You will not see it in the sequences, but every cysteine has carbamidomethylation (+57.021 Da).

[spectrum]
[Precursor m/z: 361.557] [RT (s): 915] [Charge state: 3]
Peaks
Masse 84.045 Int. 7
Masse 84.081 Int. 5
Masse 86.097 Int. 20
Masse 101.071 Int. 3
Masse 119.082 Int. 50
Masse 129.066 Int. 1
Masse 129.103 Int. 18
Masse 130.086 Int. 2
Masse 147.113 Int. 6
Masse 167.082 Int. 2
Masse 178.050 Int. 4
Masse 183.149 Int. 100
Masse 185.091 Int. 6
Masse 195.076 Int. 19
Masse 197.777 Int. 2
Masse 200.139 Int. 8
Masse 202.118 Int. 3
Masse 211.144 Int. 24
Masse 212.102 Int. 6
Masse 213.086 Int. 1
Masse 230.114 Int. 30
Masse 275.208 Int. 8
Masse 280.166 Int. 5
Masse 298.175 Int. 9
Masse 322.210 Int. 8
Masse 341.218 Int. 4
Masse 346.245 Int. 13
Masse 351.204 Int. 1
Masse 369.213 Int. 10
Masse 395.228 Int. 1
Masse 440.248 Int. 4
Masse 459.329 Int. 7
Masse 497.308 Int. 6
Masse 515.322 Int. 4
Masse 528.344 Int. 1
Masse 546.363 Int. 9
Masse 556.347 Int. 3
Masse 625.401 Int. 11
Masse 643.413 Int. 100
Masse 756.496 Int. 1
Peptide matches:
1. TQPIPSIAKK [near certain, 99%]
Mods: none; Intensity explained: 83%; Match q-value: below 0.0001; Protein: Signal recognition particle subunit SRP68 (SMACR_03780, A0A8S8ZIS4); Stretches of unproven order: T1-Q2
Ion assignments:
84.045,Imm-Q-NH3
84.081,Imm-K-NH3
86.097,Imm-L/I
101.071,Imm-Q
129.103,y1-H2O
130.086,y1-NH3
147.113,y1
167.082,int PS-H2O
183.149,int PI-CO
185.091,int PS
200.139,int AK
202.118,a2
211.144,int PI
212.102,b2-H2O
213.086,b2-NH3
230.114,b2
275.208,y2
280.166,int IPS-H2O
298.175,int IPS
322.210,y6++
346.245,y3
369.213,int PSIA
395.228,int PIPS
440.248,b4
459.329,y4
497.308,int PSIAK
546.363,y5
625.401,y6-H2O
643.413,y6
756.496,y7

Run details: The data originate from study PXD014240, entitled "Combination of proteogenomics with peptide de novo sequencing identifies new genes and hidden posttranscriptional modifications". The sample material stems from Sordaria macrospora. Sample details: strain: R19027 (wild type); genotype: wild type; genome: PRJNA391581; material: mycelium; time: 7 days; medium: BMM liquid medium; method: trypsin digestion, pH 8. Digestion was done with trypsin.